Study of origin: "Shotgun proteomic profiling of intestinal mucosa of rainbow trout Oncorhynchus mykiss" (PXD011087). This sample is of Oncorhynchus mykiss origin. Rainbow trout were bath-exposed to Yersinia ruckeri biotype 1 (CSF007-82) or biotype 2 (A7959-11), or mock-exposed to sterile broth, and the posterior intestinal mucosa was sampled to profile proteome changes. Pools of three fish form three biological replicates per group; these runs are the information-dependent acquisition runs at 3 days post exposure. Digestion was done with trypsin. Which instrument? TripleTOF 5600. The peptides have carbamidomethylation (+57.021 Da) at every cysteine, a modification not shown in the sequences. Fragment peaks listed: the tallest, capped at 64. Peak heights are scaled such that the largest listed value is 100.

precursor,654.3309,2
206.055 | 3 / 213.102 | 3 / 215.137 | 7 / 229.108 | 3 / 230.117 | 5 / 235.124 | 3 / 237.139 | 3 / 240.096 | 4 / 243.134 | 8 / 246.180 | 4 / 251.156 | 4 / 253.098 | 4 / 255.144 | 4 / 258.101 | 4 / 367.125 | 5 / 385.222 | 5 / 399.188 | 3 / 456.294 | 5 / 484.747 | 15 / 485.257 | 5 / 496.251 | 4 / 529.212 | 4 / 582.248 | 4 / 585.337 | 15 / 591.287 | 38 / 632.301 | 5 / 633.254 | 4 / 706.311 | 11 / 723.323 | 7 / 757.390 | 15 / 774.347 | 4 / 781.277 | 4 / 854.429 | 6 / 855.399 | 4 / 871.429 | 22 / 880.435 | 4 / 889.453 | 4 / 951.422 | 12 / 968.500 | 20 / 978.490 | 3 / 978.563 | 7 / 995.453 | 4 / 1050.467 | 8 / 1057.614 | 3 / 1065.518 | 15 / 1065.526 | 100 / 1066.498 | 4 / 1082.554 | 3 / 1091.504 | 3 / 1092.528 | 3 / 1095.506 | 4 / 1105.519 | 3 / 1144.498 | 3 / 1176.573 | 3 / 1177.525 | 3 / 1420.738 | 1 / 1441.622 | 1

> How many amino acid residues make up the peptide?
Its length is 12 residues.

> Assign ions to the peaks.
215.137 -> a2, 243.134 -> b2, 456.294 -> y4, 484.747 -> y9²⁺, 585.337 -> y5, 591.287 -> b6-NH3, 706.311 -> b7-NH3, 723.323 -> b7, 757.390 -> y7, 871.429 -> y8, 1065.526 -> y10, 1176.573 -> y11-H2O, 1177.525 -> y11-NH3

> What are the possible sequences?
LEPPNGDELPAR (high)

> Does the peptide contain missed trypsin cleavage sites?
No missed cleavages.